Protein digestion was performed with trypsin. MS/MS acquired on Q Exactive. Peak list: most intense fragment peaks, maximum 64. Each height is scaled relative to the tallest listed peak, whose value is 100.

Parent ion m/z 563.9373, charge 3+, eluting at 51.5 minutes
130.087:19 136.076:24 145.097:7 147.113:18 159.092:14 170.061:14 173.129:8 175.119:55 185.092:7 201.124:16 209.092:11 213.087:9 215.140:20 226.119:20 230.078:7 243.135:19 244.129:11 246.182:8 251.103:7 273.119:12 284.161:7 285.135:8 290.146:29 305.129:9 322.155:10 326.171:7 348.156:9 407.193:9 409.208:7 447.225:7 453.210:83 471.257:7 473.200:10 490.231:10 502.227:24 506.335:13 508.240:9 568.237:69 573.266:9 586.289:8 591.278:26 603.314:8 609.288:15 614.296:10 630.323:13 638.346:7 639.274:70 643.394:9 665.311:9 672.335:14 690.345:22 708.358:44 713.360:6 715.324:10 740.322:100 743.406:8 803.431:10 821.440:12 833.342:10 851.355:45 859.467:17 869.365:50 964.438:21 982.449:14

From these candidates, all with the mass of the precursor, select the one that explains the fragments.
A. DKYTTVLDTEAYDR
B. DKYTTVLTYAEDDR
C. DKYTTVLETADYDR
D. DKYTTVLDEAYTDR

C (DKYTTVLETADYDR). How many b and y ions does each candidate match? 11 for A, 10 for B, 14 for C and 10 for D.

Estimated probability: 0.99
Identified fragments:
- y_1, 175.119
- y_2, 290.146
- y_3, 453.210
- y_4, 568.237
- y_5, 639.274
- y_6, 740.322
- y_7, 869.365
- y_8, 982.449
- b_2, 244.129
- b_3, 407.193
- b_4, 508.240
- b_5, 609.288
- b_6, 708.358
- b_7, 821.440
- y_2-NH3, 273.119
- y_7-H2O, 851.355
- y_8-H2O, 964.438
- y_12-NH3 2+, 715.324
- b_2-H2O, 226.119
- b_4-H2O, 490.231
- b_5-H2O, 591.278
- b_6-H2O, 690.345
- b_7-H2O, 803.431
- internal TV-CO, 173.129
- internal TV, 201.124
- internal LE-CO, 215.140
- internal LE, 243.135
- imm Y, 136.076
Likely co-fragmented peptide: NDKDIELSEHFLVK, 3+, precursor 562.96. Ions: y_1 147.113, b_2 230.078, y_2 246.182, b_4 473.200, y_4 506.335, y_5 643.394, y_7 859.467